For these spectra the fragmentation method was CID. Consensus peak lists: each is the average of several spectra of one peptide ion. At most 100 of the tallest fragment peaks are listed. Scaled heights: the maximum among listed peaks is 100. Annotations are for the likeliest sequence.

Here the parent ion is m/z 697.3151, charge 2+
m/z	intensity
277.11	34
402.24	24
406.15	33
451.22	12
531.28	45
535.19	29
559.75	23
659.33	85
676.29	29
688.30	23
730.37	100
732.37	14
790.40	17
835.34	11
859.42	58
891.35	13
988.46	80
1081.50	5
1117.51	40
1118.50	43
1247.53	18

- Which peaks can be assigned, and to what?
  - 402.24: y4+
- 531.28: y5+
- 659.33: y6+
- 730.37: y7+
- 859.42: y8+
- 988.46: y9+
- 1117.51: y10+
- 277.11: b2+
- 406.15: b3+
- 535.19: b4+
- 688.30: precursor-H2O++
- 1118.50: y10+ iso1

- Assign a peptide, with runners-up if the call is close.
  * FEEEEAQEAGVR (prob. 99%)

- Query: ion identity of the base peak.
  Assignment for m/z 730.37: y7+, i.e. the last 7 residues (AQEAGVR), charge 1+.

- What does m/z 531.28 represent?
  m/z 531.28 represents y5+, namely the last 5 residues (EAGVR), charge 1+.